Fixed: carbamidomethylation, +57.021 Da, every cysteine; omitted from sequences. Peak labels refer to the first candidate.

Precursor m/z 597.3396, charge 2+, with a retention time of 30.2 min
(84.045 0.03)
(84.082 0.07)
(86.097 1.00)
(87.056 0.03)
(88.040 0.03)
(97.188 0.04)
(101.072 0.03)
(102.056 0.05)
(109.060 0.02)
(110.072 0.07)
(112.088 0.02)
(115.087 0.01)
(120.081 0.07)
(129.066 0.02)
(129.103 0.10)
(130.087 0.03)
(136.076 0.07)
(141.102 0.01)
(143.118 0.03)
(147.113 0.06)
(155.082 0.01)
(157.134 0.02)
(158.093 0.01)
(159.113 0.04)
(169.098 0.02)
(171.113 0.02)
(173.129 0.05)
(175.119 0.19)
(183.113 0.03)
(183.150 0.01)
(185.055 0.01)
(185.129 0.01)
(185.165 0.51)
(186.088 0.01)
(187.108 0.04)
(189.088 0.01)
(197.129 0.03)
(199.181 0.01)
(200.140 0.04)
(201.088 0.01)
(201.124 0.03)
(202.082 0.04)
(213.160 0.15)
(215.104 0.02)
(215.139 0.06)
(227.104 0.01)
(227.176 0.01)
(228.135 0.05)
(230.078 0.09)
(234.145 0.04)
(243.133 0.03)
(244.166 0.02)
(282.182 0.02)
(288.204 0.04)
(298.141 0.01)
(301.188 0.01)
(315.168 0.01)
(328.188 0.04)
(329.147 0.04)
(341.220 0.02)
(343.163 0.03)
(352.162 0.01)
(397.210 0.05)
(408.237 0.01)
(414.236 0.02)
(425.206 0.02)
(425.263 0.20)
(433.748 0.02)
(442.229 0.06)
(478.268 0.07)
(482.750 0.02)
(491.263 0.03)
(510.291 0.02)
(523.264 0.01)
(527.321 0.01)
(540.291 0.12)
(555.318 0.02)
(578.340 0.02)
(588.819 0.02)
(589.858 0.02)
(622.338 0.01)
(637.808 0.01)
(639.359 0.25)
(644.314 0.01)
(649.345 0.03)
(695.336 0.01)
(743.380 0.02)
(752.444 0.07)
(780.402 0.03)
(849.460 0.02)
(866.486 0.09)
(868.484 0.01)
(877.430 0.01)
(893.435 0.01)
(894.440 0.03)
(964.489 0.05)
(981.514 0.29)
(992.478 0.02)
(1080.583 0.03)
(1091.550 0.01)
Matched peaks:
175.119 y1 +R
288.204 y2 +L
425.263 y3 +H
540.291 y4 +D
639.359 y5 +V
752.444 y6 +I
866.486 y7 +N
433.748 y7++
981.514 y8 +D
491.263 y8++
1080.583 y9 +V
213.160 b2 +LV
328.188 b3 +D
442.229 b4 +N
555.318 b5 +I
158.093 y1-NH3
408.237 y3-NH3
523.264 y4-NH3
622.338 y5-NH3
849.460 y7-NH3
964.489 y8-NH3
482.750 y8-NH3++
425.206 b4-NH3
185.165 a2
414.236 a4
527.321 a5
588.819 p-NH3++
187.108 VD-CO internal
200.140 NI-CO internal
202.082 DN-CO internal
215.104 VD internal
228.135 NI internal
230.078 DN internal
329.147 VDN internal
343.163 DNI internal
352.162 VDH internal
86.097 immonium L/I
87.056 immonium N
88.040 immonium D
110.072 immonium H
112.088 immonium R-NH3
Interpretation: LVDNIVDHLR, near certain
Modifications: none; Calculated monoisotopic mass: 1192.6564 Da; Precursor mass error: +6.9 ppm; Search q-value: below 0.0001; Observed mass: 1192.665 Da

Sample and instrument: Cleavage enzyme: trypsin. The instrument was Q Exactive HF.